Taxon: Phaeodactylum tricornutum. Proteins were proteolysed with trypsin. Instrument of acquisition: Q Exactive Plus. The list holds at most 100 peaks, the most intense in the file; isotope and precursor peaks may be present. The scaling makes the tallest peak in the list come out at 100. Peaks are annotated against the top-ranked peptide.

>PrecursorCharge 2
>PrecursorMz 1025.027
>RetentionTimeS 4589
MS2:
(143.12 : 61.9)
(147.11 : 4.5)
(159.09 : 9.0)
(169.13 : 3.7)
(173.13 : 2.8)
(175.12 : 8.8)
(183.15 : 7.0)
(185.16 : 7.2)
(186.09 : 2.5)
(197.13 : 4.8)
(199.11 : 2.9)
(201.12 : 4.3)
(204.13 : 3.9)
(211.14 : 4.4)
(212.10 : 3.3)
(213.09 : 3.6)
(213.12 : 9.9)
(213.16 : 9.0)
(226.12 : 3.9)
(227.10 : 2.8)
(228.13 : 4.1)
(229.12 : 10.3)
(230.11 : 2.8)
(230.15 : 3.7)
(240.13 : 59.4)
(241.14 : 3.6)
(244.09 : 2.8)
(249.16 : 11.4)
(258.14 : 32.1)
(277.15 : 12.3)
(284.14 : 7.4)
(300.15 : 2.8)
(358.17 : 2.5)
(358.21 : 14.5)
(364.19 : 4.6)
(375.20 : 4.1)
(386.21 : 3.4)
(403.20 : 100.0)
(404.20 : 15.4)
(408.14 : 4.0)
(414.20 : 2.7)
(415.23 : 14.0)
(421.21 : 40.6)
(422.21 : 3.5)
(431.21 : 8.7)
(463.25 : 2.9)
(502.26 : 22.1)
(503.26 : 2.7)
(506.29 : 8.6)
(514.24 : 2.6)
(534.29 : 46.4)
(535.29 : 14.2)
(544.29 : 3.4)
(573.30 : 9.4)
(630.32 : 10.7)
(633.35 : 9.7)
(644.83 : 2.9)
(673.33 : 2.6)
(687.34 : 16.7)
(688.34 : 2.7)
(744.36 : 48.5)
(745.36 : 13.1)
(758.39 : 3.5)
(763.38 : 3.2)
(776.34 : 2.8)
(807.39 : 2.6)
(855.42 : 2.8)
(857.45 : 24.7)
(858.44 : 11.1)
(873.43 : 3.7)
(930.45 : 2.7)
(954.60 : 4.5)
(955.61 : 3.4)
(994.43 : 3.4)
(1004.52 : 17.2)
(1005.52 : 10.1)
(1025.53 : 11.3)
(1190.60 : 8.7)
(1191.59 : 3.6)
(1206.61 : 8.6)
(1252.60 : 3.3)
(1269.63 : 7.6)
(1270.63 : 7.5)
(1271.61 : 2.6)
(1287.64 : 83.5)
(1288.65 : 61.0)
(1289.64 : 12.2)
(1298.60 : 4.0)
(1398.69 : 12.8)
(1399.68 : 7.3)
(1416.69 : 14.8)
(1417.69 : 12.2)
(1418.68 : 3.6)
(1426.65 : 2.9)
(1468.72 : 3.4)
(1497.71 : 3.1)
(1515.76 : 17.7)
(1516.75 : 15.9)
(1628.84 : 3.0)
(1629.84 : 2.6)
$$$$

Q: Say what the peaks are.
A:
m/z 147.11: y1 +K
m/z 204.13: y2 +G
m/z 358.21: y4 +PG
m/z 415.23: y5 +G
m/z 502.26: y6 +S
m/z 573.30: y7 +A
m/z 630.32: y8 +G
m/z 687.34: y9 +G
m/z 744.36: y10 +G
m/z 857.45: y11 +L
m/z 1004.52: y12 +F
m/z 1190.60: y13 +W
m/z 1287.64: y14 +P
m/z 1416.69: y15 +E
m/z 1515.76: y16 +V
m/z 758.39: y16(2+)
m/z 1628.84: y17 +I
m/z 258.14: b2 +(cam)-LS
m/z 421.21: b3 +Y
m/z 534.29: b4 +I
m/z 633.35: b5 +V
m/z 1269.63: y14-H2O
m/z 1398.69: y15-H2O
m/z 240.13: b2-H2O
m/z 403.20: b3-H2O
m/z 143.12: a1
m/z 230.15: a2
m/z 506.29: a4
m/z 185.16: int(IV-CO)
m/z 186.09: int(GGA)
m/z 199.11: int(EP-CO)
m/z 201.12: int(VE-CO)
m/z 212.10: int(GPG)
m/z 213.16: int(IV)
m/z 227.10: int(EP)
m/z 228.13: int(LGG)
m/z 229.12: int(VE)
m/z 249.16: int(YI-CO)
m/z 277.15: int(YI)
m/z 284.14: int(PW)
m/z 364.19: int(SYI)
m/z 375.20: int(FLGG)
m/z 431.21: int(PWF)
m/z 544.29: int(PWFL)
m/z 159.09: imm W
m/z 241.14: b2-H2O 13C
m/z 404.20: b3-H2O 13C
m/z 422.21: b3 13C
m/z 503.26: y6 13C
m/z 535.29: b4 13C
m/z 688.34: y9 13C
m/z 745.36: y10 13C
m/z 858.44: y11 13C
m/z 1005.52: y12 13C
m/z 1270.63: y14-H2O 13C
m/z 1288.65: y14 13C
m/z 1289.64: y14 13C2
m/z 1399.68: y15-H2O 13C
m/z 1417.69: y15 13C
m/z 1629.84: y17 13C

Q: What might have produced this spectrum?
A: (cam)-LSYIVEPWFLGGGASGPGGK
Match confidence: highly likely, 90%
Not ruled out: none

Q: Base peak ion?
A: Identity of m/z 403.20: b3-H2O - the first 3 residues (LSY), charge 1+ after loss of water.